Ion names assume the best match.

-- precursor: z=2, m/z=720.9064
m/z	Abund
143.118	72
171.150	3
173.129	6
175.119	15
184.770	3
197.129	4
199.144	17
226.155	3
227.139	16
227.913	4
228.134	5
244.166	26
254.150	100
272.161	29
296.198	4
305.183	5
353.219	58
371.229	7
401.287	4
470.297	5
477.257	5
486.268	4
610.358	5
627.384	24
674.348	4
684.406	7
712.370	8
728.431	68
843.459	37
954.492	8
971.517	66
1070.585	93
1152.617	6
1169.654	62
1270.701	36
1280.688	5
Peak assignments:
- 175.119: y1
- 401.287: y3
- 627.384: y5
- 728.431: y6
- 843.459: y7
- 971.517: y8
- 1070.585: y9
- 1169.654: y10
- 1270.701: y11
- 272.161: b2
- 371.229: b3
- 470.297: b4
- 610.358: y5-17
- 954.492: y8-17
- 477.257: y8-18(2+)
- 1152.617: y10-17
- 254.150: b2-18
- 353.219: b3-18
- 143.118: a1
- 244.166: a2
- 171.150: int VV-28
- 199.144: int VV
- 228.134: int VQ
Peptide candidates:
  [Carbamidomethyl]-ITVVQDTPEILR (0.80)
  another sequence or form (0.20)
Measured neutral mass: 1439.798 Da

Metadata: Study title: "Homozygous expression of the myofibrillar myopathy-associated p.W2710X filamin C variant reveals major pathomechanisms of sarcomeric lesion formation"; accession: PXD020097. This one is from Mus musculus. The study examines homozygous knock-in mice carrying the myofibrillar myopathy-associated filamin C p.W2711X truncation to uncover mechanisms of sarcomeric lesion formation. Type I and type II fibers were laser-microdissected from soleus muscle of homozygous and wild-type mice and compared by label-free spectral-counting proteomics. Recorded for this sample: material: soleus muscle fiber sarcoplasm, laser-microdissected; extract: tryptic digest. Enzyme: trypsin. The instrument in this experiment was Q Exactive.